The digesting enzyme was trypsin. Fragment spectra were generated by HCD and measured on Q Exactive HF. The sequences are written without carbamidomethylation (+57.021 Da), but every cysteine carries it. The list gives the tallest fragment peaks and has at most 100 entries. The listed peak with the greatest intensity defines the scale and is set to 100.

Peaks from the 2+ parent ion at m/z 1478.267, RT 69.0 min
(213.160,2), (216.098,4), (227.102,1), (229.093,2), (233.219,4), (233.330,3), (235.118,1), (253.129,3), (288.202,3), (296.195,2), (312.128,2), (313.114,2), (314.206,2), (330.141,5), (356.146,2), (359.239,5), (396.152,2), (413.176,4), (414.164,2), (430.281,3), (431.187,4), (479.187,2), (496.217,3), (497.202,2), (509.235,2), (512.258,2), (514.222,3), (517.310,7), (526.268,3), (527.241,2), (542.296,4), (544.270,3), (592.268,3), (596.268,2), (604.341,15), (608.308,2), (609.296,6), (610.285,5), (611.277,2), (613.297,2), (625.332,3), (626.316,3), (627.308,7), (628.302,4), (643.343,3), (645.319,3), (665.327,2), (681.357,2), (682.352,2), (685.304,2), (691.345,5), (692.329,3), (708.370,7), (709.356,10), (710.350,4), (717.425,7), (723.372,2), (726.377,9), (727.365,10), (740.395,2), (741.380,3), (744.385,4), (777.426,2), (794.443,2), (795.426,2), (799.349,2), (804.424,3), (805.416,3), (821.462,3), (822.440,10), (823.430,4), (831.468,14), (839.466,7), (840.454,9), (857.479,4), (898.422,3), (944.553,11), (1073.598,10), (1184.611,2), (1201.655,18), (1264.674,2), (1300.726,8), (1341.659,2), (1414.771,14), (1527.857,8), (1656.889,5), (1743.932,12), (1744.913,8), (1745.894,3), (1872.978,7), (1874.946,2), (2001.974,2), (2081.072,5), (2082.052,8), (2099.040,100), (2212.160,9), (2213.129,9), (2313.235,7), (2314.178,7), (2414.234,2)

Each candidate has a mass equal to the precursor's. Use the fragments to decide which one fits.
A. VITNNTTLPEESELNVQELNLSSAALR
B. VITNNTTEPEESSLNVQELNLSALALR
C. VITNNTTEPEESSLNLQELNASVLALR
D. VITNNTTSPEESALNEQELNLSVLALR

A, i.e. VITNNTTLPEESELNVQELNLSSAALR.

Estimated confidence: 99%
What each peak is: 213.160 [b2]; 216.098 [int. TN]; 227.102 [int. PE]; 229.093 [int. NN]; 288.202 [y2]; 296.195 [b3-H2O]; 312.128 [int. TNN-H2O]; 314.206 [b3]; 330.141 [int. TNN]; 356.146 [int. PEE]; 359.239 [y3]; 430.281 [y4]; 431.187 [int. TNNT]; 517.310 [y5]; 542.296 [b5]; 604.341 [y6]; 625.332 [b6-H2O]; 626.316 [b6-NH3]; 643.343 [b6]; 685.304 [int. PEESEL]; 717.425 [y7]; 726.377 [b7-H2O]; 727.365 [b7-NH3]; 744.385 [b7]; 831.468 [y8]; 839.466 [b8-H2O]; 840.454 [b8-NH3]; 857.479 [b8]; 944.553 [y9]; 1073.598 [y10]; 1184.611 [y11-NH3]; 1201.655 [y11]; 1300.726 [y12]; 1414.771 [y13]; 1527.857 [y14]; 1656.889 [y15]; 1743.932 [y16]; 1872.978 [y17]; 2001.974 [y18]; 2081.072 [y19-H2O]; 2082.052 [y19-NH3]; 2099.040 [y19]; 2212.160 [y20]; 2313.235 [y21]; 2414.234 [y22]